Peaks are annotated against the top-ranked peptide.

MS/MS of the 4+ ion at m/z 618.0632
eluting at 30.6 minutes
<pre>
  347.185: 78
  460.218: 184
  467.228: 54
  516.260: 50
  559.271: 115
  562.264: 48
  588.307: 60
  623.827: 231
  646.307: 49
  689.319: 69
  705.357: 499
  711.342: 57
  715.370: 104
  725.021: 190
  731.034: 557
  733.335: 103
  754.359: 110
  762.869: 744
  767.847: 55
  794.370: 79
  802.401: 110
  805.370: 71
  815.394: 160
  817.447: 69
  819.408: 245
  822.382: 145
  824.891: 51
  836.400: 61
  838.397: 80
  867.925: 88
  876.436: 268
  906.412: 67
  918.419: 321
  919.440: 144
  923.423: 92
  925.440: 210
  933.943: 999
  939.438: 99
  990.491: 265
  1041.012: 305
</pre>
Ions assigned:
559.27: y5
646.31: y6
733.34: y7
588.31: y11^2
623.83: y12^2
705.36: y13^2
762.87: y14^2
819.41: y15^2
876.44: y16^2
933.94: y17^2
990.49: y18^2
1041.01: y19^2
754.36: y14-NH3^2
867.93: y16-NH3^2
925.44: y17-NH3^2
815.39: b7-NH3
Candidates:
* LFQTIDNLDYAARSKSSPDAEK, very high, 99%
Theoretical neutral mass: 2468.2183 Da | Cleavages seen: 12 of 21 | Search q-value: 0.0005 | Neutral mass: 2468.224 Da

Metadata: Taxonomy: Arabidopsis thaliana. Recorded for this sample: strain: Col-0; time: 2.5 weeks growth; medium: soil, 16 hour photoperiod. enzyme=trypsin. Instrument | Q Exactive.